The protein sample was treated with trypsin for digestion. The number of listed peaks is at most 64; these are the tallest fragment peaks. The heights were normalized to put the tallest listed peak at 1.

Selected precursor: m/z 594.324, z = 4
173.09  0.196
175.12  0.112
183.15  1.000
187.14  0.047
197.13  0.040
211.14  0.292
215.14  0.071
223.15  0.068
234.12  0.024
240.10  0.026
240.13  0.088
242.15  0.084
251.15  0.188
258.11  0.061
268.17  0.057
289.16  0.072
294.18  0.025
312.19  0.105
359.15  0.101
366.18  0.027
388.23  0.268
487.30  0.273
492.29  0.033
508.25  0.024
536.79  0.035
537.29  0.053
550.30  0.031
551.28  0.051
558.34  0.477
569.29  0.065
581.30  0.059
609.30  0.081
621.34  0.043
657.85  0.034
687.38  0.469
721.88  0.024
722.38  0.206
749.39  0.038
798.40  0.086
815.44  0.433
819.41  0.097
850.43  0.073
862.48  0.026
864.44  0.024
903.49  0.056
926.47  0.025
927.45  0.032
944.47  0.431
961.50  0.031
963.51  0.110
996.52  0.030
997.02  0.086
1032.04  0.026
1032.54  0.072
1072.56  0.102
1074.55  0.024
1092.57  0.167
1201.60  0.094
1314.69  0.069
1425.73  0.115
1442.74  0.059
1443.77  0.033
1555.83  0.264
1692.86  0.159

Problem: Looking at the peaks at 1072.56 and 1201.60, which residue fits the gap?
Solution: The match is glutamate (E): gap 129.04, residue mass 129.04.

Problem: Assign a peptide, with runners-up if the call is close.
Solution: PLTAADLHLQLEKEQEAVVNR
How sure: almost certain, 99%

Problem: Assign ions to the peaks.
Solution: 173.09: int(TA), 175.12: y1, 183.15: a2, 187.14: int(LT-CO), 197.13: int(LT-H2O), 211.14: b2, 215.14: int(LT), 223.15: int(LH-CO), 240.10: int(EQ-H2O), 242.15: int(LQ), 251.15: int(LH), 258.11: int(EQ), 289.16: y2, 294.18: b3-H2O, 312.19: b3, 359.15: int(TAAD), 366.18: int(DLH), 388.23: y3, 487.30: y4, 492.29: int(LHLQ), 536.79: y9++, 551.28: b6-H2O, 558.34: y5, 569.29: b6, 657.85: y11++, 687.38: y6, 721.88: y12++, 798.40: y7-NH3, 815.44: y7, 903.49: y15++, 926.47: y8-H2O, 927.45: y8-NH3, 944.47: y8, 996.52: y17++, 1032.04: y18++, 1072.56: y9, 1201.60: y10, 1314.69: y11, 1425.73: y12-NH3, 1442.74: y12, 1555.83: y13

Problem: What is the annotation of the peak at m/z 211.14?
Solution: That's b2 at m/z 211.14, in other words the first 2 residues (PL), charge 1+.

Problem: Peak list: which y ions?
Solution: y1, y2, y3, y4, y5, y6, y7, y8, y9, y10, y11, y12, y13, y15, y17 and y18.

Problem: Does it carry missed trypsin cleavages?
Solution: n = 1; after K13.